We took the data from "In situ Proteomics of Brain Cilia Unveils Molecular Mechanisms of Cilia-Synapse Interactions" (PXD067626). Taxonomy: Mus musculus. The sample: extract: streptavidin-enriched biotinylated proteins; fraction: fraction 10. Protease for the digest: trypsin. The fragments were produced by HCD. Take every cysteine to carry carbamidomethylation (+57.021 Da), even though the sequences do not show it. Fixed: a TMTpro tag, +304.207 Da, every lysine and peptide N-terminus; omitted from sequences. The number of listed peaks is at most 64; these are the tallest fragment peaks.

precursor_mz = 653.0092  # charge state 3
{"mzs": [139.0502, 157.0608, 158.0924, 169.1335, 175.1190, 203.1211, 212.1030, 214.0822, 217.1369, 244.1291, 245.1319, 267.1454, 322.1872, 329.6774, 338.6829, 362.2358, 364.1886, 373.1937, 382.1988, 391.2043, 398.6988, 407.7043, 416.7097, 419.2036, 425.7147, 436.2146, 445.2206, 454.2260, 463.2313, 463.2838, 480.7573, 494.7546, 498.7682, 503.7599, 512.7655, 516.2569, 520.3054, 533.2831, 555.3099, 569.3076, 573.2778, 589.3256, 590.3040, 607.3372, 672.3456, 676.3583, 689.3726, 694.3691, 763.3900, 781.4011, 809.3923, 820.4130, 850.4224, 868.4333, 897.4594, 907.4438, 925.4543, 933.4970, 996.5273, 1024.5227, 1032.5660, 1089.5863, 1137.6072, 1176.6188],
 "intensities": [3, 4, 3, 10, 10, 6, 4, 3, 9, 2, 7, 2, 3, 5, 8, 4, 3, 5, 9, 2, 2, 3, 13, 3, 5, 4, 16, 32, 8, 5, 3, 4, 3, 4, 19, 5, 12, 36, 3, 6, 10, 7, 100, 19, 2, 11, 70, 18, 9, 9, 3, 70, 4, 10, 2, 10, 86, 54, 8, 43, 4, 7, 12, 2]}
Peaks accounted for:
590.3040  y5
925.4543  b8
689.3726  y6
820.4130  y7
933.4970  y8
1024.5227  b9
533.2831  y4
607.3372  b4
694.3691  b5
1137.6072  b10
520.3054  b3
676.3583  b5-18
868.4333  b7
907.4438  b8-18
573.2778  y5-17
175.1190  y1
217.1369  internal LM-28
781.4011  b6
763.3900  b6-18
996.5273  a9
589.3256  b4-18
1089.5863  y10
245.1319  internal LM
463.2838  b2
516.2569  y4-17
1032.5660  y9
850.4224  b7-18
362.2358  b1
212.1030  internal PN
419.2036  y3-17
158.0924  y1-17
322.1872  y2
1176.6188  y11
267.1454  y4^2
244.1291  internal SGV
897.4594  a8
672.3456  y6-17
ID: GTGSSSSGVLMVGPNFR
Conf.: secure, 99%
Formula: C77[13C]7H138N22[15N]2O27S
Calculated mass: 1956.0060 Da
Explained intensity: 78%
Protein match: Casein kinase I isoform gamma-3 (Csnk1g3, Q8C4X2)
Protein's organism: Mus musculus
Neutral mass: 1956.006 Da